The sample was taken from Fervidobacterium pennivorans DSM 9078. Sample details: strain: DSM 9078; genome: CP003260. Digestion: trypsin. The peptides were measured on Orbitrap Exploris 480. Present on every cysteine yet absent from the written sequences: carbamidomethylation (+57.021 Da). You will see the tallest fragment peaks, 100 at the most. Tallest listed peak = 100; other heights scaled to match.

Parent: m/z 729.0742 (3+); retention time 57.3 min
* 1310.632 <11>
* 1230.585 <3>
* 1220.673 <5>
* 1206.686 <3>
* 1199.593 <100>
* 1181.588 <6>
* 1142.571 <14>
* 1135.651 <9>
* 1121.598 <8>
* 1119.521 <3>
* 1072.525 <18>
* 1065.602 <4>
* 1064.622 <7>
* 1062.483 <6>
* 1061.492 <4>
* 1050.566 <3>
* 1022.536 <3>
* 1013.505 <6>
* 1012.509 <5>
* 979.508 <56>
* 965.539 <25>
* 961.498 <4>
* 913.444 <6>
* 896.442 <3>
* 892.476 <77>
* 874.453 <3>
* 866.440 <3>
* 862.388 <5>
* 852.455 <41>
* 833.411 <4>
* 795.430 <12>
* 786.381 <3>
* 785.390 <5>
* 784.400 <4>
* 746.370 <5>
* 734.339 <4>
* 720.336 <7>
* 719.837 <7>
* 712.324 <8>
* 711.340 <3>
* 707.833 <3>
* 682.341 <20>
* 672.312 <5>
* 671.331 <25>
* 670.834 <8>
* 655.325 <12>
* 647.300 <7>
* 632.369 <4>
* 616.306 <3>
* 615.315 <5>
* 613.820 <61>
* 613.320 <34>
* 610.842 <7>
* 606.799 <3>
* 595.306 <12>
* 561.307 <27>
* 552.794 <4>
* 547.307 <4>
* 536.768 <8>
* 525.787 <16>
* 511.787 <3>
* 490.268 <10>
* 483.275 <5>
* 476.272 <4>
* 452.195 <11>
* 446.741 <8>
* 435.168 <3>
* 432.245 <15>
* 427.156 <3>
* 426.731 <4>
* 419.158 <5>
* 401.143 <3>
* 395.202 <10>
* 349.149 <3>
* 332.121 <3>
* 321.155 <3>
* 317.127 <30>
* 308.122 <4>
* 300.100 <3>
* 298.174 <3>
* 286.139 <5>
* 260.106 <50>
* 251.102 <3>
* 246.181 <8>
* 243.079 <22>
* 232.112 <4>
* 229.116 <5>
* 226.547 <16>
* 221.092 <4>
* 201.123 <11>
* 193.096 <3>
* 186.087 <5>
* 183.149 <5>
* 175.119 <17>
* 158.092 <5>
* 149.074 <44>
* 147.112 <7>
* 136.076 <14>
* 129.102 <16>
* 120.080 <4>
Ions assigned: 136.08: Imm-Y, 158.09: y1-NH3, 175.12: y1, 426.73: y7(2+), 483.28: y8(2+), 490.27: b9(2+), 525.79: b10(2+), 552.79: b11-NH3(2+), 561.31: b11(2+), 610.84: b12(2+), 632.37: y5, 795.43: y6, 852.46: y7, 866.44: b8, 965.54: y8, 1050.57: b10, 1064.62: y9, 1121.60: b11, 1135.65: y10, 1206.69: y11, 1220.67: b12
Top candidate: TKVQHASNLAAVIGYELSKR
Assignment confidence: fairly high
PTMs: none
Chemical formula: C96H161N29O29
Monoisotopic mass: 2184.2015 Da
Precursor error: -0.3 ppm
Explained intensity: 20%
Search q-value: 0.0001
From protein: Probable butyrate kinase (buk, H9UAE2)
Order not shown by the fragments: T1-N8, E16-K19
Probable second peptide in the scan: MQGYSPLSYGEVK, 2+, precursor 729.85. Ions: 147.11: y1, 246.18: y2, 260.11: b2, 317.13: b3, 432.25: y4, 595.31: y5, 682.34: y6, 892.48: y8, 979.51: y9, 1142.57: y10, 1199.59: y11